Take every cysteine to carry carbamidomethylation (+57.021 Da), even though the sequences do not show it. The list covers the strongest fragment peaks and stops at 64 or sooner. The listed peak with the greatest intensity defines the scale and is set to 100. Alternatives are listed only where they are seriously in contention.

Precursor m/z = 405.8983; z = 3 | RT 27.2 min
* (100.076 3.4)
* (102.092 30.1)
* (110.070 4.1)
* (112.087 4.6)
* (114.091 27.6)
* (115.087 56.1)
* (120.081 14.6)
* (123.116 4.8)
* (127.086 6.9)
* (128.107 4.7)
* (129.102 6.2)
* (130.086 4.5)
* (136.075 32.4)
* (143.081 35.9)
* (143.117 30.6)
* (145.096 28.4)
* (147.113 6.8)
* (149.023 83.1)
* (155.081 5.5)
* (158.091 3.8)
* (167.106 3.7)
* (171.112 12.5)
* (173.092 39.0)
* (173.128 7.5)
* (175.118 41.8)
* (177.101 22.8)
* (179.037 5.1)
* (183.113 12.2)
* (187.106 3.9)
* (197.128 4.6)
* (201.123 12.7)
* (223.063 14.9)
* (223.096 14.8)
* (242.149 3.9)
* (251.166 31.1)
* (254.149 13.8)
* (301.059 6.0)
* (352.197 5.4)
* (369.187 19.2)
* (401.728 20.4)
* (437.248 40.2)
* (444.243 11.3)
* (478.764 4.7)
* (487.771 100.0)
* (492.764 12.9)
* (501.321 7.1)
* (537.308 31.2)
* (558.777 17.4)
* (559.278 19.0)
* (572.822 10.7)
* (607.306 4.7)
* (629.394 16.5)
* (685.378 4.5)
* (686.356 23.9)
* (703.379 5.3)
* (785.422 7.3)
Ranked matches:
1. AAVTAVSDAVRR: 99%
Formula: C50H90N18O17
Calculated mass: 1214.6731 Da
Explained intensity: 59%
Bonds covered: 8 of 11
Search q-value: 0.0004
Stretches of unproven order: S7-D8, A9-R11
Peaks accounted for: y1 = 175.118 | y4 = 501.321 | y4²⁺ = 251.166 | y6 = 703.379 | y6²⁺ = 352.197 | y7²⁺ = 401.728 | y8²⁺ = 437.248 | y9²⁺ = 487.771 | y10²⁺ = 537.308 | y11²⁺ = 572.822 | b2 = 143.081 | b3 = 242.149 | y1-NH3 = 158.091 | y6-H2O = 685.378 | y6-NH3 = 686.356 | y7-NH3 = 785.422 | y9-H2O²⁺ = 478.764 | a2 = 115.087 | int. AV-CO = 143.117 | int. TA-CO = 145.096 | int. TA-H2O = 155.081 | int. AV = 171.112 | int. TA = 173.092 | int. VT-CO = 173.128 | int. VT-H2O = 183.113 | int. VS = 187.106 | int. VT = 201.123 | Imm-R-NH3 = 112.087

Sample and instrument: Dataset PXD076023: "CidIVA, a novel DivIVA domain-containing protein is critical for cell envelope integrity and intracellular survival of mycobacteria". Recorded for this sample: organism: Mycobacterium smegmatis; material: cell lysate immunoprecipitate; treatment: anti-FLAG pull-down; time: 12 h growth. Protease used: trypsin. MS instrument: orbitrap | fragmentation: HCD.